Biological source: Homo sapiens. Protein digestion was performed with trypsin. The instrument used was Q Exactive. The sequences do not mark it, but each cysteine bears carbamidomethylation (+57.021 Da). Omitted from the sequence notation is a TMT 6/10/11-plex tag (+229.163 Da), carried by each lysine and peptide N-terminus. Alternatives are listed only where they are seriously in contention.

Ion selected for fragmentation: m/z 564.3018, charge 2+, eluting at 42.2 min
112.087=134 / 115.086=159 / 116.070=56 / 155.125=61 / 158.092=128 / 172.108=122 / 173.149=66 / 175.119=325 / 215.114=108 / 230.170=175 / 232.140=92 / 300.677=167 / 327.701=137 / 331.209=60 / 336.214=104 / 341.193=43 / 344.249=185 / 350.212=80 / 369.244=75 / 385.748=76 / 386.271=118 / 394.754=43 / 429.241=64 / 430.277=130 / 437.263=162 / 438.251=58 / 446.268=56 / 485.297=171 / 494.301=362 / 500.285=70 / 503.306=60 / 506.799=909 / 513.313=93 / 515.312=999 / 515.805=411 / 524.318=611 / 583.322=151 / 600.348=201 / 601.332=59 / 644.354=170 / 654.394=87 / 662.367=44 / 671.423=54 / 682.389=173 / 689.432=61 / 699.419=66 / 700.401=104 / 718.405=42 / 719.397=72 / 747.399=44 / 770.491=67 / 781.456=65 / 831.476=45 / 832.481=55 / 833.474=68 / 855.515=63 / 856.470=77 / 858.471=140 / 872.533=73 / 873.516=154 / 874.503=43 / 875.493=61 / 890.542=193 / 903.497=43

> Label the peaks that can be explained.
112.087  imm. R-NH3
158.092  y1-NH3
175.119  y1
215.114  y2-NH3
230.170  intact tag
232.140  y2
331.209  y3
350.212  b4-H3PO4^2
386.271  b1
430.277  y4
500.285  b2-NH3
513.313  y5-H3PO4
515.312  parent-H3PO4^2
600.348  b3-H3PO4
644.354  y6-H3PO4
699.419  b4-H3PO4

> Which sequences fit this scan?
RMT(+79.97)VVGR 99%

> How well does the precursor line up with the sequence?
The error is +0.5 ppm, given a calculated m/z of 564.3015.